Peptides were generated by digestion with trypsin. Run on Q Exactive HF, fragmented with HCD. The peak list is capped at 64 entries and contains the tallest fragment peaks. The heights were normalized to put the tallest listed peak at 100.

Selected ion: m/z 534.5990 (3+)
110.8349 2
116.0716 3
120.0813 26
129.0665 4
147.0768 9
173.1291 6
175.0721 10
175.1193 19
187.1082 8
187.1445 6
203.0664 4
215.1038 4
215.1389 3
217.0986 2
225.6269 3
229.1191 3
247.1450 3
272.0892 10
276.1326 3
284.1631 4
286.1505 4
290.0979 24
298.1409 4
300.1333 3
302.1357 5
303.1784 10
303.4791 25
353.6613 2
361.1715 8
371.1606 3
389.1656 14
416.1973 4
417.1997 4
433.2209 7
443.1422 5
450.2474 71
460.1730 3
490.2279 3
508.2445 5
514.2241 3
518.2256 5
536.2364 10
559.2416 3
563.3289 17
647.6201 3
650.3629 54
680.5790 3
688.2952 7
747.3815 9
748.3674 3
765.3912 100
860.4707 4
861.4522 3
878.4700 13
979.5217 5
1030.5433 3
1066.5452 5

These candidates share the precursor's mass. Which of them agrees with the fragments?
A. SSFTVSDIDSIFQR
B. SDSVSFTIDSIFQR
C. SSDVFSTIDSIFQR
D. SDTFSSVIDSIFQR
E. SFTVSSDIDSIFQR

C (SSDVFSTIDSIFQR).

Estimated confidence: confident, 99%
Ion assignments: {"765.3912": "y6", "450.2474": "y3", "650.3629": "y5", "120.0813": "Imm-F", "290.0979": "b3", "175.1193": "y1", "563.3289": "y4", "389.1656": "b4", "878.4700": "y7", "175.0721": "b2", "303.1784": "y2", "272.0892": "b3-18", "536.2364": "b5", "147.0768": "a2", "747.3815": "y6-18", "361.1715": "a4", "187.1082": "DV-28 internal", "433.2209": "y3-17", "187.1445": "TI-28 internal", "518.2256": "b5-18", "979.5217": "y8", "508.2445": "a5", "1066.5452": "y9", "302.1357": "SDV internal", "215.1038": "DV internal", "286.1505": "y2-17", "203.0664": "SD internal", "417.1997": "STID internal", "860.4707": "y7-18", "215.1389": "TI internal", "861.4522": "y7-17", "276.1326": "FQ internal", "247.1450": "VF internal", "371.1606": "b4-18", "229.1191": "ID internal", "748.3674": "y6-17", "225.6269": "y3^2+"}